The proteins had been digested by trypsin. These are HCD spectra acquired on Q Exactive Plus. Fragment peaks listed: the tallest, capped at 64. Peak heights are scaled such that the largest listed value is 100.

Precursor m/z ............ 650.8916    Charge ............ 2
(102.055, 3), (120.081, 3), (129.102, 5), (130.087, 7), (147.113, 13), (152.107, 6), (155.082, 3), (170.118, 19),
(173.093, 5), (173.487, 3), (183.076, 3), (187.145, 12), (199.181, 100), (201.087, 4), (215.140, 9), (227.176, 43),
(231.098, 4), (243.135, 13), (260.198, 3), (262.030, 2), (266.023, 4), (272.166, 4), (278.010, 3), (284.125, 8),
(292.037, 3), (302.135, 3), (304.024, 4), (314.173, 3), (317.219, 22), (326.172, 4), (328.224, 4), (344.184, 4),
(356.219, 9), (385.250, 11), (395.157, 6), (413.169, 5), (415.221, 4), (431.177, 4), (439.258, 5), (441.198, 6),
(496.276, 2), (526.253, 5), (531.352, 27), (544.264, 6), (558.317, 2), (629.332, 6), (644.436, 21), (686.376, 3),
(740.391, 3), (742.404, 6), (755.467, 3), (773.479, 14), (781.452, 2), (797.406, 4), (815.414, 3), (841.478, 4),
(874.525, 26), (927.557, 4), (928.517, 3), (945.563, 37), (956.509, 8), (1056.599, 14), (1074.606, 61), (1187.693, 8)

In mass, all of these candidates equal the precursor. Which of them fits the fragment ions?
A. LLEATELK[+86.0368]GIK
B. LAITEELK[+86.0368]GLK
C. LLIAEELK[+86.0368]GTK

A, i.e. LLEATELK[+86.0368]GIK.

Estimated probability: 90%
Ions assigned: 102.055 is immonium E | 129.102 is y1-H2O | 130.087 is y1-NH3 | 147.113 is y1 | 155.082 is int(AT-H2O) | 173.093 is int(AT) | 183.076 is int(EA-H2O) | 199.181 is a2 | 201.087 is int(EA) | 215.140 is int(LE-CO) | 227.176 is b2 | 231.098 is int(TE) | 243.135 is int(LE) | 260.198 is y2 | 284.125 is int(EAT-H2O) | 302.135 is int(EAT) | 314.173 is int(LEA) | 317.219 is y3 | 326.172 is int(TEL-H2O) | 328.224 is a3 | 344.184 is int(TEL) | 356.219 is b3 | 415.221 is int(LEAT) | 431.177 is int(EATE) | 531.352 is y4 | 558.317 is int(TELK[+86.0368]) | 644.436 is y5 | 755.467 is y6-H2O | 773.479 is y6 | 874.525 is y7 | 927.557 is y8-H2O | 945.563 is y8 | 1056.599 is y9-H2O | 1074.606 is y9 | 1187.693 is y10